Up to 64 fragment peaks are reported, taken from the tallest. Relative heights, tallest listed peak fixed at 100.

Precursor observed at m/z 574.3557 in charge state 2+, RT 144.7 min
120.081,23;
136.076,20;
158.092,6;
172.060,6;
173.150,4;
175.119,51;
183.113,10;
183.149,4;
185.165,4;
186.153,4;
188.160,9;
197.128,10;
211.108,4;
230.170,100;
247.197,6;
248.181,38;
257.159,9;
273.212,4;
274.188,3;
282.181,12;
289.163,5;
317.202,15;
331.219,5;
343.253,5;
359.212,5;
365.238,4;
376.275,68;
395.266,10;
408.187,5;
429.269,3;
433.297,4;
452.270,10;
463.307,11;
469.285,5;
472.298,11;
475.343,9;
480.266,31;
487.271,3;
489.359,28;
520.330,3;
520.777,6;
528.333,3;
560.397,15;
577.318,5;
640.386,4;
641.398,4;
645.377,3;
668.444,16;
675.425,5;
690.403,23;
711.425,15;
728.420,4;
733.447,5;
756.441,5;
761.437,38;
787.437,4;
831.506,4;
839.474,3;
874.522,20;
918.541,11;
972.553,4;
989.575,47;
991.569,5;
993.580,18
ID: (+229.16)-SYPLALVR
How sure: 99%
Formula: C51[13C]4H91N12[15N]O13
Precursor error: +0.4 ppm
Share of listed intensity explained: 45%
Bonds covered: 7 of 7
Peptide ends: one end was not made by the enzyme
Order not shown by the fragments: none
Peak assignments: intact tag (230.170), y_1 (175.119), b_5 (761.437), b_2 (480.266), b_4 (690.403), b_6 (874.522), imm. Y (136.076), y_6 (668.444), b_1 (317.202), internal PLA (282.181), internal PLAL (395.266), a_2 (452.270), y_2-NH3 (257.159), y_1-NH3 (158.092), a_5 (733.447), b_3 (577.318), y_7 (831.506), y_2 (274.188)

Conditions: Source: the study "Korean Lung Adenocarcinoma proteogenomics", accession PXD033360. Derived from Homo sapiens. Sample details: material: lung tissue; clinical group: never-smoker lung adenocarcinoma without EGFR or ALK alteration; extract: tryptic peptides, high-pH reversed-phase fraction, global proteome; fraction: 15. Proteins were proteolysed with trypsin. Precursors were fragmented using HCD; instrument: Q Exactive.